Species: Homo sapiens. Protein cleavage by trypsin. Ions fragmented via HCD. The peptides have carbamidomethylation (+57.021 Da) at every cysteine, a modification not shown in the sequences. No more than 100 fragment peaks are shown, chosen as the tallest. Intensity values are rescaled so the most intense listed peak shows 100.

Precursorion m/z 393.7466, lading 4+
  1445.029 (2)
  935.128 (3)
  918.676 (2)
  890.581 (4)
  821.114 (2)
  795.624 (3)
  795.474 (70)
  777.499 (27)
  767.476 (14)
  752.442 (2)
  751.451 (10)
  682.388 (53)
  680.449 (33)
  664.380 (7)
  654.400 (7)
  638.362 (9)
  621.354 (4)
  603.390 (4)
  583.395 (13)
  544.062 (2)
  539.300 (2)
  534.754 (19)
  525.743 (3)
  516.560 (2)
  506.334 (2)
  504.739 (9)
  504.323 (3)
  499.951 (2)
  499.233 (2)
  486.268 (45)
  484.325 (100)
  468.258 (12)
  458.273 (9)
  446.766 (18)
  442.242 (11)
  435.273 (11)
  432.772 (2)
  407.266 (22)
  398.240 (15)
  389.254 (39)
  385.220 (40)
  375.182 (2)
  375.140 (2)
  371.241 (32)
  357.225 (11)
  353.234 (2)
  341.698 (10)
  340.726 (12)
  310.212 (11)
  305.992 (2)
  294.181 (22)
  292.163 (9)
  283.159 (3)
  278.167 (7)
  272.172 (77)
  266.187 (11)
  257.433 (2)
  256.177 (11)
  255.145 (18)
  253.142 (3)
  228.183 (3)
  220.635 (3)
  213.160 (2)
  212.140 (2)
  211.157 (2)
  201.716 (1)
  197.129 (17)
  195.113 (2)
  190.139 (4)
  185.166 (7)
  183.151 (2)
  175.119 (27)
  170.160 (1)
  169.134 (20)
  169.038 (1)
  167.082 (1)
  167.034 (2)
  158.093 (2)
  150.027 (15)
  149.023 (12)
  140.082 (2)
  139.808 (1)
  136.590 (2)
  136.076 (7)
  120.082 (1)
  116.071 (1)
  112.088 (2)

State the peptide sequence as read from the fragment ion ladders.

Precursor m/z 393.7466 at 4+ works out to 1570.957 Da neutral mass.

We read the y series from the C-terminus, starting from water plus a proton (19.018):
y1 175.119: +156.101 = R
y2 272.172: +97.053 = P
y3 371.241: +99.069 = V
y4 484.325: +113.084 = L/I
y5 583.395: +99.070 = V
y6 680.449: +97.054 = P
y7 777.499: +97.050 = P
y8 890.581: +113.082 = L/I
From the end of the y ladder to the whole peptide (MH+): 681.38 = an unresolved gap

Here is the b series, read from the N-terminus and starting from a proton (1.007):
b2 256.177: +255.170 = a gap that may be R + V (this step gives no order)
b3 385.220: +129.043 = E
b4 486.268: +101.048 = T
b6 682.388: +196.120 = a gap that may be P + V (this step gives no order)
b7 795.474: +113.086 = L/I

Together the steps give {255.170}ET{196.120}LPPVLVPR, with each open stretch written as its mass. L stands for leucine or isoleucine, which have the same mass.

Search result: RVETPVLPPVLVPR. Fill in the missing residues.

RV accounts for the 255.170 gap (calc. 255.170).
PV accounts for the 196.120 gap (calc. 196.121).
Calculated mass 1570.956 Da; observed 1570.957 Da.

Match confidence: 99%
Fragment annotation: y1 +R at 175.119, y2 +P at 272.172, y2(2+) at 136.590, y3 +V at 371.241, y4 +L at 484.325, y5 +V at 583.395, y6 +P at 680.449, y6(2+) at 340.726, y7 +P at 777.499, y7(2+) at 389.254, y8 +L at 890.581, b2 +RV at 256.177, b3 +E at 385.220, b4 +T at 486.268, b5(2+) +P at 292.163, b6 +V at 682.388, b6(2+) at 341.698, b7 +L at 795.474, b7(2+) at 398.240, b8(2+) +P at 446.766, y1-NH3 at 158.093, y2-NH3 at 255.145, b4-H2O at 468.258, b5-H2O(2+) at 283.159, b6-H2O at 664.380, a2 at 228.183, a3 at 357.225, a4 at 458.273, a7 at 767.476, internal PV-CO at 169.134, internal VL-CO at 185.166, internal PP at 195.113, internal PV at 197.129, internal VL at 213.160, internal PPV at 294.181, internal PVL at 310.212, internal PVLP at 407.266, internal PVLPP at 504.323, internal PPVLV at 506.334, internal PVLPPV at 603.390, immonium R-NH3 at 112.088